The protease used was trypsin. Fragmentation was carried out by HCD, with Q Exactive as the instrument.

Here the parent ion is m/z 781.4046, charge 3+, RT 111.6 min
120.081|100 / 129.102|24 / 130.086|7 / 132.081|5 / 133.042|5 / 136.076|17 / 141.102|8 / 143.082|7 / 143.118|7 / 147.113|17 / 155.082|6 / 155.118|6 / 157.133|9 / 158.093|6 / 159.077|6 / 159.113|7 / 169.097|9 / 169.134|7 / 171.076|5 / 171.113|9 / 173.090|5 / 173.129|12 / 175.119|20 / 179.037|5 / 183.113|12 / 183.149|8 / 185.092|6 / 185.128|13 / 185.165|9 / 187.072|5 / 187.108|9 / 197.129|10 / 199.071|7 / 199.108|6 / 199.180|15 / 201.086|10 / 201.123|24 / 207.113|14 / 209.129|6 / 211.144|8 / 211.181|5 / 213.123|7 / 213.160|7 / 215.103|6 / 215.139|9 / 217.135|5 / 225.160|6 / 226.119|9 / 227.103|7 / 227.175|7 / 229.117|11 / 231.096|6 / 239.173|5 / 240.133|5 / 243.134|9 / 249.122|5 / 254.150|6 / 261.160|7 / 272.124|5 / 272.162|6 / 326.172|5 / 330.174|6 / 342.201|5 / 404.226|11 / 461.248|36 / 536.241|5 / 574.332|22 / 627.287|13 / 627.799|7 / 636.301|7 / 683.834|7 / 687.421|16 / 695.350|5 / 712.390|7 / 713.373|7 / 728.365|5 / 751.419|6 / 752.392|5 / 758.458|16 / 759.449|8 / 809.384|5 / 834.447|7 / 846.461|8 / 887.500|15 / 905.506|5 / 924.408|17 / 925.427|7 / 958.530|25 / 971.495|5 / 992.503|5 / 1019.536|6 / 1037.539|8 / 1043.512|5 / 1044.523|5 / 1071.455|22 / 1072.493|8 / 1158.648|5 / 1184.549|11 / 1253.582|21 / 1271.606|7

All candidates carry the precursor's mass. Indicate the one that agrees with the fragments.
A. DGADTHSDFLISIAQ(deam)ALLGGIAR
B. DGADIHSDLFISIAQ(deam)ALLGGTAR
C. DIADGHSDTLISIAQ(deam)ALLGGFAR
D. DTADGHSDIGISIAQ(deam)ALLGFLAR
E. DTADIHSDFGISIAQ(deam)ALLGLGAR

B, i.e. DGADIHSDLFISIAQ(deam)ALLGGTAR.

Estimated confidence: 0.98
Matched peaks:
Imm-F 120.081
y1-NH3 158.093
y1 175.119
internal SIA-H2O 254.150
internal AQ(deam)A 272.124
internal SIA 272.162
y3-NH3 330.174
y4 404.226
y5 461.248
b10^2 536.241
y6 574.332
b12-H2O^2 627.287
b12^2 636.301
b13-H2O^2 683.834
y7 687.421
b14^2 728.365
y8 758.458
y9 887.500
b9 924.408
y10 958.530
b10 1071.455
y12 1158.648
b11 1184.549
b12-H2O 1253.582
b12 1271.606